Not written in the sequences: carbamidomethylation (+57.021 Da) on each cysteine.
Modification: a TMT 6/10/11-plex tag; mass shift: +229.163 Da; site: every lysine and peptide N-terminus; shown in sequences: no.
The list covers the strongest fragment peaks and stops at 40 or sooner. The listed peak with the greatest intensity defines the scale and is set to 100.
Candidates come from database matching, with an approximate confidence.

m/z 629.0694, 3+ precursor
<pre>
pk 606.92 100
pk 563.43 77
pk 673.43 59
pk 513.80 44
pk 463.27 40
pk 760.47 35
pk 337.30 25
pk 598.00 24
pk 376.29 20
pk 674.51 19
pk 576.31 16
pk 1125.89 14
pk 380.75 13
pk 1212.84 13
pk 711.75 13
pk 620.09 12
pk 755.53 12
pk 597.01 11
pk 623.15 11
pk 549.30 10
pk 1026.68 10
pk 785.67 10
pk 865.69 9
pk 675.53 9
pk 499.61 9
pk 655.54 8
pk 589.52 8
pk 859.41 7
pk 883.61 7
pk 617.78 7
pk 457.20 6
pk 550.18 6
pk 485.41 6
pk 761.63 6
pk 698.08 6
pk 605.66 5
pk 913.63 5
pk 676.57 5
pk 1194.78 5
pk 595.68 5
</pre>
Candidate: VRVESLLVSPISK [0.99]
Mods: only the fixed ones | Intensity explained: 79% | Backbone bonds with an ion: 8 of 12 | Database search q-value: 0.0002 | Taxon: Paratrimastix pyriformis | Residues the ladder does not order: V1-R2, V3-L6
Peak identities: y1 (376.29), y2 (463.27), y3 (576.31), y4 (673.43), y4++ (337.30), y5 (760.47), y5++ (380.75), y6 (859.41), b2 (485.41), b6 (913.63), b7 (1026.68), b7++ (513.80), b8++ (563.43), b9 (1212.84), b9++ (606.92), b10++ (655.54), b12++ (755.53), b9-H2O (1194.78), b9-H2O++ (598.00), p-H2O+++ (623.15), y4 isotope (674.51), y5 isotope (761.63)

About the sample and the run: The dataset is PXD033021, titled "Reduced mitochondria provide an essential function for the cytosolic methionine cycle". The biological source of the sample is Paratrimastix pyriformis. Conditions of this sample: material: cells; tmt channels: differential centrifugation subcellular fractions (LOPIT). Digested with trypsin. Acquired on Orbitrap Fusion with CID. Low-resolution MS/MS; allow 0.5 m/z on fragment masses.